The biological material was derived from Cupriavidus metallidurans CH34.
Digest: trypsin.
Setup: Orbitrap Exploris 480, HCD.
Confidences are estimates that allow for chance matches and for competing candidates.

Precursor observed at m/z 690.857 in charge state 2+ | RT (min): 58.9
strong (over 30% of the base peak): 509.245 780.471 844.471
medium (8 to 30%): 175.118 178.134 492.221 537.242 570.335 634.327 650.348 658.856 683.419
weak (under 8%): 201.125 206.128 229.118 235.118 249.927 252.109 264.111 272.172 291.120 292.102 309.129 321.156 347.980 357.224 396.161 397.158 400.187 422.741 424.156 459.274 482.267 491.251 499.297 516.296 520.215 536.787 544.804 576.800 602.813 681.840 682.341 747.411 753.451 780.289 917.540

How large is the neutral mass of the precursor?
Taking the proton mass 1.00728 off the m/z and then multiplying by 2 gives 1379.699 Da.

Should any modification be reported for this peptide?
Yes. Mods: oxidation on M10.

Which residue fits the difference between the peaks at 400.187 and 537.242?
Observed 137.055, residue mass 137.059, matched to histidine (H).

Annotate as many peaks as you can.
175.118,y1 +R
634.327,y6
747.411,y7 +L
844.471,y8 +P
422.741,y8++
576.800,y11++ +GNH
229.118,b2 +LD
400.187,b4 +GN
537.242,b5 +H
499.297,y5-CH4SO
570.335,y6-CH4SO
683.419,y7-CH4SO
780.471,y8-CH4SO
544.804,y11-CH4SO++
520.215,b5-NH3
201.125,a2
509.245,a5
658.856,p-CH4SO++
681.840,p-H2O++
682.341,p-NH3++
309.129,int GNH
424.156,int DGNH

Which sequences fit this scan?
LDGNHPLAGM[Oxidation]ALR, 99%

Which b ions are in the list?
b2, b4 and b5.

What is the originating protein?
peptidylprolyl isomerase (slyD, Q1LPG7), residues 129 to 141.

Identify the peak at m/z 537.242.
m/z 537.242: b5, the first 5 residues (LDGNH), charge 1+.